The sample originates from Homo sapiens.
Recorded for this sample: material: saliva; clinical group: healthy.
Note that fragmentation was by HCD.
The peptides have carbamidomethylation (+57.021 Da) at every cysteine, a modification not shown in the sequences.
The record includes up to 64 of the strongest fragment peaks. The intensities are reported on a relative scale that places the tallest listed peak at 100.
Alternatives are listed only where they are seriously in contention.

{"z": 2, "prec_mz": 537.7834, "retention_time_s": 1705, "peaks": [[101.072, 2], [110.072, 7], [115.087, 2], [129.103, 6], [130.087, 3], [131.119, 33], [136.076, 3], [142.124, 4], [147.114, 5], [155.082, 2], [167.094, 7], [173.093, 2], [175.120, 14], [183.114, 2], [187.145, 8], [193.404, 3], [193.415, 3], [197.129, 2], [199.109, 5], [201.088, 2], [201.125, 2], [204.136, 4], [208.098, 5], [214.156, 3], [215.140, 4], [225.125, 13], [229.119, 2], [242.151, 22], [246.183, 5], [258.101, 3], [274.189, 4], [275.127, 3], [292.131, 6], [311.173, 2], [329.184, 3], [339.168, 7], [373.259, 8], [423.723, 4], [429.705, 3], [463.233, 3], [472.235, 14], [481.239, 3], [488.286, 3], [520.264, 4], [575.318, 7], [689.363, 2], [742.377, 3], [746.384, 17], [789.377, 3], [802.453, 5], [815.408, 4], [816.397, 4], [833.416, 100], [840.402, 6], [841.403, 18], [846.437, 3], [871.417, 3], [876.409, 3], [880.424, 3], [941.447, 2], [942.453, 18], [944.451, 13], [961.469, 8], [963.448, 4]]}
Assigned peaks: 833.416 -> y8; 242.151 -> b2; 746.384 -> y7; 175.120 -> y1; 472.235 -> y9-18^2+; 944.451 -> y9-17; 225.125 -> b2-17; 961.469 -> y9; 373.259 -> y3; 575.318 -> y5; 274.189 -> y2; 815.408 -> y8-18; 481.239 -> y9^2+; 488.286 -> y4; 329.184 -> b3; 214.156 -> a2; 311.173 -> b3-18; 689.363 -> y6; 101.072 -> imm(Q)
Proposed sequence: LQSGNSDVVR
Assignment confidence: confident
Mods: none | Monoisotopic mass: 1073.5465 Da | Share of listed intensity explained: 51% | Bonds covered: 9 of 9 | From protein: Plakophilin-1 (PKP1, Q13835) | Protein positions: 604-613